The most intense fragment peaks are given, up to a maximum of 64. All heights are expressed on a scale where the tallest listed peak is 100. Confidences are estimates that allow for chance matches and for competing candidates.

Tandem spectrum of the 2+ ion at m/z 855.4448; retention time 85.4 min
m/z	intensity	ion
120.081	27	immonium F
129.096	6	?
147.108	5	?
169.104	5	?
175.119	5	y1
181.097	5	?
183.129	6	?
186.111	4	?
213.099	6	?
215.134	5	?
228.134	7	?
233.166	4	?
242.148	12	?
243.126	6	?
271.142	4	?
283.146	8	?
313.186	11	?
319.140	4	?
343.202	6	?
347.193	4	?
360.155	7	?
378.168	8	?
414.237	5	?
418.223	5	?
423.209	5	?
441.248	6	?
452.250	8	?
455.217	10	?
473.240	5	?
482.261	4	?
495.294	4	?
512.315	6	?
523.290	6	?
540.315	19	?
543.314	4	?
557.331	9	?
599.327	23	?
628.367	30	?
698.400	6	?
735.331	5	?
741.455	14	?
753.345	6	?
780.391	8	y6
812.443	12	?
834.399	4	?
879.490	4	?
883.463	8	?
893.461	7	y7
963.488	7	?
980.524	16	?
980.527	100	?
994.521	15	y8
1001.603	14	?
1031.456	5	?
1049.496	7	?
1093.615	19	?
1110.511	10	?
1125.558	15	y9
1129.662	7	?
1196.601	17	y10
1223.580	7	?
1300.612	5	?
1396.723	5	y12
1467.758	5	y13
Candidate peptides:
1. IEASLAMTILETFDR - 99%
Calculated mass: 1708.8706 Da; Error: +2.6 ppm; Matched intensity: 16%; Backbone bonds with an ion: 8 of 14; Measured neutral mass: 1708.875 Da
Another precursor seems to contribute: GALAQVPELDPNSVEEIFFGNVLPANVGQAPAR, 4+, precursor 855.70. Ions: 242.148: b3, 313.186: b4, 441.248: b5, 540.315: b6, 599.327: y6, 698.400: y7, 812.443: y8, 879.490: b9, 980.527: y10, 1093.615: y11

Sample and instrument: The peptides come from proteins digested with trypsin.